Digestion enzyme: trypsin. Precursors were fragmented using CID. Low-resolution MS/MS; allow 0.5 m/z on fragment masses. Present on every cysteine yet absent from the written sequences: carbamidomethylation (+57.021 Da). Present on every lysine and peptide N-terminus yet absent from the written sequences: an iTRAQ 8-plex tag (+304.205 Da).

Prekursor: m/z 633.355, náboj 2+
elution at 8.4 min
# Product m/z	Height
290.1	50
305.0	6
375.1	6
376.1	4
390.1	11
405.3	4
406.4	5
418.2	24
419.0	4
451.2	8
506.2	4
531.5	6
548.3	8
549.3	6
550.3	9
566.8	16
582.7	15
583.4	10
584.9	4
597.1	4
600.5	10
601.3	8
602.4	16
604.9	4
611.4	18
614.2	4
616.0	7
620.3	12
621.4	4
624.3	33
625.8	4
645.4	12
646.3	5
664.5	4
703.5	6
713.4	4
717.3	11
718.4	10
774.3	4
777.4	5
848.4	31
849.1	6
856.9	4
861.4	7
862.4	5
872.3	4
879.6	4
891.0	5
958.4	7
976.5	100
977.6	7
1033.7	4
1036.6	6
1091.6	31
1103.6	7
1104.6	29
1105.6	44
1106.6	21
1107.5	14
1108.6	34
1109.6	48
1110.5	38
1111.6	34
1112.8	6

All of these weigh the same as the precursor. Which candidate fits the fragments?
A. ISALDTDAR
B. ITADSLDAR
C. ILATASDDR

C
How many b and y ions does each candidate match? 3 for A, 3 for B and 12 for C.

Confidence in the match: 99%
Annotation:
ion	m/z
y2	290.1
a1	390.1
b1	418.2
b2	531.5
b3	602.4
p-H2O^2+	624.3
b4	703.5
y7-H2O	717.3
y8	848.4
b6	861.4
b6 isotope	862.4
b7	976.5
b7 isotope	977.6
b8	1091.6